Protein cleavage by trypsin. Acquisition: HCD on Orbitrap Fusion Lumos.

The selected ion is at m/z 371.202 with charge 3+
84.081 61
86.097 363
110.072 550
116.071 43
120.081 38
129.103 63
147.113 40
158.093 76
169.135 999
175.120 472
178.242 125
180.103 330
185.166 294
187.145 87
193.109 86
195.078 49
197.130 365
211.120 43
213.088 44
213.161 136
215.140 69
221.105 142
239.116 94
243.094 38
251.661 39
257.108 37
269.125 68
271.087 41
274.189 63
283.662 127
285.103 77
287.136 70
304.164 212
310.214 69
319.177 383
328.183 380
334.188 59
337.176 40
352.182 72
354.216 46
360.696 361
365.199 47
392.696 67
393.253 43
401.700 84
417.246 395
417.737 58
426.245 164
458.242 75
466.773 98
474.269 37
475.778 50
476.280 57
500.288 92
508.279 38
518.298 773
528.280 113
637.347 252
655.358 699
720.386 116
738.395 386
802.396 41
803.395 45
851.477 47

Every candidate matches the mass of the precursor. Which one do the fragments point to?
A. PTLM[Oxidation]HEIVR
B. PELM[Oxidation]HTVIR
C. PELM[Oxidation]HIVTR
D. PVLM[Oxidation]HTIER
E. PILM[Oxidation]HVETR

Candidate D, PVLM[Oxidation]HTIER. b and y ions matched in the spectrum: 2 for A, 1 for B, 1 for C, 11 for D and 1 for E.

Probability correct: 99%
Peak annotations: 175.120 [y1] | 304.164 [y2] | 417.246 [y3] | 518.298 [y4] | 655.358 [y5] | 328.183 [y5²⁺] | 802.396 [y6] | 401.700 [y6²⁺] | 458.242 [y7²⁺] | 197.130 [b2] | 310.214 [b3] | 158.093 [y1-NH3] | 287.136 [y2-NH3] | 500.288 [y4-H2O] | 637.347 [y5-H2O] | 319.177 [y5-H2O²⁺] | 738.395 [y6-CH4SO] | 392.696 [y6-H2O²⁺] | 851.477 [y7-CH4SO] | 426.245 [y7-CH4SO²⁺] | 393.253 [b4-CH4SO] | 169.135 [a2] | 365.199 [parent-H2O³⁺] | 185.166 [int(VL-CO)] | 187.145 [int(TI-CO)] | 211.120 [int(HT-CO)] | 213.161 [int(VL)] | 215.140 [int(TI)] | 221.105 [int(HT-H2O)] | 239.116 [int(HT)] | 257.108 [int(M[Oxidation]H-CO)] | 285.103 [int(M[Oxidation]H)] | 86.097 [Imm-L/I] | 110.072 [Imm-H]